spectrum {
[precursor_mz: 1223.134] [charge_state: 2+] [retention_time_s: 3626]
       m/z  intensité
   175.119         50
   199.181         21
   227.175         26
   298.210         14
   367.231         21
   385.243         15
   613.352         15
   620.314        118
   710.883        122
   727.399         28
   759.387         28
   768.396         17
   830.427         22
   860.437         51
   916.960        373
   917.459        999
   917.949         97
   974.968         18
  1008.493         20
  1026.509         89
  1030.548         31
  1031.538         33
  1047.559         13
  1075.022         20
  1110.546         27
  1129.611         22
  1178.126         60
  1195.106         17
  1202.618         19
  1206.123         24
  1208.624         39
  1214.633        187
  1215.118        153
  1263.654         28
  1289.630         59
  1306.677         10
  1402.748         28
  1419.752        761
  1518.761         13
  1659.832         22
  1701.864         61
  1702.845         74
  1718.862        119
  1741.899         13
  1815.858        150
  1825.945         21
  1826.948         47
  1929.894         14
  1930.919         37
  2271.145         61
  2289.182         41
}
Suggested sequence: IIASIDNPSDIC[+57.0215]VISARPYGQR
Confidence in the match: 90%
Next best: n/a
Molecular formula: C105H173N31O34S | Monoisotopic mass: 2444.2482 Da | Explained intensity: 72% | Bond coverage: 10 of 21 | Organism: Sordaria macrospora | Neutral mass: 2444.253 Da | Stretches of unproven order: I5-D6, P8-D10, C12-V13, I14-R17, P18-Q21
Assigned peaks: {"175.119": "y1", "199.181": "a2", "227.175": "b2", "298.210": "b3", "367.231": "b4-H2O", "385.243": "b4", "613.352": "b6", "620.314": "y5", "727.399": "b7", "759.387": "y6-NH3", "830.427": "y7-NH3", "916.960": "y16^2", "917.459": "y8-NH3", "1008.493": "b10-H2O", "1026.509": "b10", "1030.548": "y9-NH3", "1047.559": "y9", "1129.611": "y10-NH3", "1289.630": "y11-NH3", "1306.677": "y11", "1419.752": "y12", "1718.862": "y15", "1815.858": "y16-NH3", "1825.945": "b17", "1930.919": "y17-NH3", "2271.145": "b21"}

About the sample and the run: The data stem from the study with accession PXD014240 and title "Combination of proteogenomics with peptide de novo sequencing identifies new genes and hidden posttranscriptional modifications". The sample was obtained from Sordaria macrospora. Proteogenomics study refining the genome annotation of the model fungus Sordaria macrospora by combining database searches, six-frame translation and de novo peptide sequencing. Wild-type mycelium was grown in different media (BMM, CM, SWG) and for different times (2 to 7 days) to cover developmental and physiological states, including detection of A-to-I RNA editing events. The sample: strain: R19027 (wild type); genotype: wild type; genome: PRJNA391581; material: mycelium; time: 7 days; medium: BMM liquid medium; method: trypsin digestion, pH 8. Proteolysis was carried out with trypsin.